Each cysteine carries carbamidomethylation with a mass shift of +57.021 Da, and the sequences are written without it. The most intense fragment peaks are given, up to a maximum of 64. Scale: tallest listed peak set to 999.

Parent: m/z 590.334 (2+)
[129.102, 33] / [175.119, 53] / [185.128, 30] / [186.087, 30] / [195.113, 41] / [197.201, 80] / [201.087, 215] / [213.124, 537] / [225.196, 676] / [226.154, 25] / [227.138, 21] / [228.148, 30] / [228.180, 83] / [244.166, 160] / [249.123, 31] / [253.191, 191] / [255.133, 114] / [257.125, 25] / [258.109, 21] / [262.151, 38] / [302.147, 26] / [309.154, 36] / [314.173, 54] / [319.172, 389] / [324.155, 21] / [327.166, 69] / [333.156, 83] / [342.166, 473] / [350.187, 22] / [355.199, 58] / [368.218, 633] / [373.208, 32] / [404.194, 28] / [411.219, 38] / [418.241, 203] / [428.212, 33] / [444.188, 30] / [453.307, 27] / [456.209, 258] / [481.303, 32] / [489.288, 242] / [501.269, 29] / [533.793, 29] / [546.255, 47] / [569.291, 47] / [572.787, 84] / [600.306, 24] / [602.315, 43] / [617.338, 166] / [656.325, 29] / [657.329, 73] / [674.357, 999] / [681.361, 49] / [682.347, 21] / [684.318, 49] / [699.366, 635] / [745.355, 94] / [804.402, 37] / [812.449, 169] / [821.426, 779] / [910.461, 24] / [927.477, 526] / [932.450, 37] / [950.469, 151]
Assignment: [+26.0157]-ILDLPTQEPK
Match confidence: 0.80
Lower-ranked matches: none of these, 0.20
Marked peaks: y1-H2O (129.10), a2 (225.20), y2-H2O (226.15), y2-NH3 (227.14), y2 (244.17), b2 (253.19), int PTQ-H2O (309.15), int PTQ (327.17), y6++ (350.19), y3-H2O (355.20), b3 (368.22), y3 (373.21), a4 (453.31), int PTQE (456.21), b4 (481.30), y4 (501.27), y5 (602.32), y6-H2O (681.36), y6-NH3 (682.35), y6 (699.37), y7 (812.45), y8 (927.48)

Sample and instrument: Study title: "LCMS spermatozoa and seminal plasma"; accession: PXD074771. organism=Equus caballus. Sample conditions: material: spermatozoa (semen pellet). Digestion: trypsin. The measurements used Q Exactive HF as the mass spectrometer and HCD for fragmentation.